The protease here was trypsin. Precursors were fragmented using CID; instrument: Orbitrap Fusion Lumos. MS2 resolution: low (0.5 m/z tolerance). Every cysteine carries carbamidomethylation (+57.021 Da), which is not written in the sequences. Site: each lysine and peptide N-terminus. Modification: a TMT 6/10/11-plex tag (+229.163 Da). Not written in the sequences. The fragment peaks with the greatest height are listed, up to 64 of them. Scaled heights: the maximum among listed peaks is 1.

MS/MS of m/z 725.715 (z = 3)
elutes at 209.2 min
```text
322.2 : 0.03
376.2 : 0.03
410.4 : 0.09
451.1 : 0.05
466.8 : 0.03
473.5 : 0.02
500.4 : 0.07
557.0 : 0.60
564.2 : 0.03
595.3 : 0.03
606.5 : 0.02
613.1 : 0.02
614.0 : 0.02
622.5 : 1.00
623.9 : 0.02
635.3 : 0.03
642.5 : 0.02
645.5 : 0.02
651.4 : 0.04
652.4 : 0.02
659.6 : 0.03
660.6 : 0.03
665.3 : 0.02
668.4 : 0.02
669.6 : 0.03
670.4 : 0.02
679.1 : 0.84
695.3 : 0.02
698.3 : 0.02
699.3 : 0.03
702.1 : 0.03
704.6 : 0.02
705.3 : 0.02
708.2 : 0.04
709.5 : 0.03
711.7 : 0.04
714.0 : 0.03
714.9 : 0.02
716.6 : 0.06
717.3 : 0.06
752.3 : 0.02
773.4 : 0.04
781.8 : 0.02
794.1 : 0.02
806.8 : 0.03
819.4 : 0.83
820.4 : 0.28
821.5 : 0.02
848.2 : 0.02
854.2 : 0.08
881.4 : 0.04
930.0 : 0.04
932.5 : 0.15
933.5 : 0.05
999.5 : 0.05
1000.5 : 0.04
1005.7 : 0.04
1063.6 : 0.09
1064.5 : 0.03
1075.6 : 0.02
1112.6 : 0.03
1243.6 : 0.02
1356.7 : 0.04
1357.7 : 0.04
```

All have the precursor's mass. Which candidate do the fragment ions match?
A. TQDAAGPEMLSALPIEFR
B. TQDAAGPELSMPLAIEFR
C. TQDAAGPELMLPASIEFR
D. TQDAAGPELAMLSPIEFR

C, TQDAAGPELMLPASIEFR.

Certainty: very high
Fragment ions:
| m/z | ion |
|---|---|
| 322.2 | y(2) |
| 564.2 | y(4) |
| 651.4 | y(5) |
| 819.4 | y(7) |
| 410.4 | y(7)++ |
| 932.5 | y(8) |
| 466.8 | y(8)++ |
| 1063.6 | y(9) |
| 645.5 | b(4) |
| 773.4 | b(6) |
| 999.5 | b(8) |
| 1112.6 | b(9) |
| 557.0 | b(9)++ |
| 1243.6 | b(10) |
| 622.5 | b(10)++ |
| 1356.7 | b(11) |
| 679.1 | b(11)++ |
| 699.3 | b(5)-NH3 |
| 854.2 | b(15)-H2O++ |
| 652.4 | y(5) iso1 |
| 820.4 | y(7) iso1 |
| 933.5 | y(8) iso1 |
| 1000.5 | b(8) iso1 |
| 1064.5 | y(9) iso1 |
| 1357.7 | b(11) iso1 |